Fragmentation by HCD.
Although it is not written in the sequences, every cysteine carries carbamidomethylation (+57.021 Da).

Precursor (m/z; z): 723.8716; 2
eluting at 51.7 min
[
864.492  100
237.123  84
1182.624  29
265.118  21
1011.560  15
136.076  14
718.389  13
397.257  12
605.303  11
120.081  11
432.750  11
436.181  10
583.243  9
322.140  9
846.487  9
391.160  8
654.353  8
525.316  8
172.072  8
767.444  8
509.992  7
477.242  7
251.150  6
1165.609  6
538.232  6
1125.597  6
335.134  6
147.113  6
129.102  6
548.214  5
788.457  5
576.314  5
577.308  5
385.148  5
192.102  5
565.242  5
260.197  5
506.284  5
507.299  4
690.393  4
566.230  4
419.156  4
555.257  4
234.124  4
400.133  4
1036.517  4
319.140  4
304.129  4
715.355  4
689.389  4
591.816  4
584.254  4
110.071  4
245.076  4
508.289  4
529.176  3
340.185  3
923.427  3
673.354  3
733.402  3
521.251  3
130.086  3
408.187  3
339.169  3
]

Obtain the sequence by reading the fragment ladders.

At charge 2+, a precursor m/z of 723.8716 gives a neutral mass of 1445.729 Da.

Take water plus a proton (19.018) as the start and read the y series from the C-terminus:
y1 147.113: +128.095 = K
y2 260.197: +113.084 = L/I
y3 397.257: +137.060 = H
y4 525.316: +128.059 = Q
y5 654.353: +129.037 = E
y6 767.444: +113.091 = L/I
y7 864.492: +97.048 = P
y8 1011.560: +147.068 = F
y9 1125.597: +114.037 = N
y10 1182.624: +57.027 = G
End of the y ladder to MH+: 264.11 = a gap that fits T + Y (order open)

b ladder from the N-terminus, baseline proton = 1.007:
b2 265.118: +264.111 = a gap that fits T + Y (order open)
b3 322.140: +57.022 = G
b4 436.181: +114.041 = N

Putting the steps together: <gap 264.111>GNFPLEQHLK. This is not a full sequence. Mass does not tell L from I, so L stands for either.

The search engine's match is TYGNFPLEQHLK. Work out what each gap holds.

- TY: calculated 264.111, observed 264.111
The peptide's calculated mass is 1445.730 Da.

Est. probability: 0.99
What each peak is: y7 at 864.492, a2 at 237.123, y10 at 1182.624, b2 at 265.118, y8 at 1011.560, immonium Y at 136.076, int(PLEQHL) at 718.389, y3 at 397.257, int(PLEQH) at 605.303, immonium F at 120.081, y7(2+) at 432.750, b4 at 436.181, b3 at 322.140, y7-18 at 846.487, y5 at 654.353, y4 at 525.316, int(GN) at 172.072, y6 at 767.444, int(HL) at 251.150, y10-17 at 1165.609, y9 at 1125.597, int(YGN) at 335.134, y1 at 147.113, y1-18 at 129.102, b5-18 at 565.242, y2 at 260.197, y8(2+) at 506.284, b4-17 at 419.156, int(GNF) at 319.140, b3-18 at 304.129, prec-17(2+) at 715.355, y10(2+) at 591.816, immonium H at 110.071, y4-17 at 508.289, int(PLE) at 340.185, y11(2+) at 673.354, y1-17 at 130.086, a4 at 408.187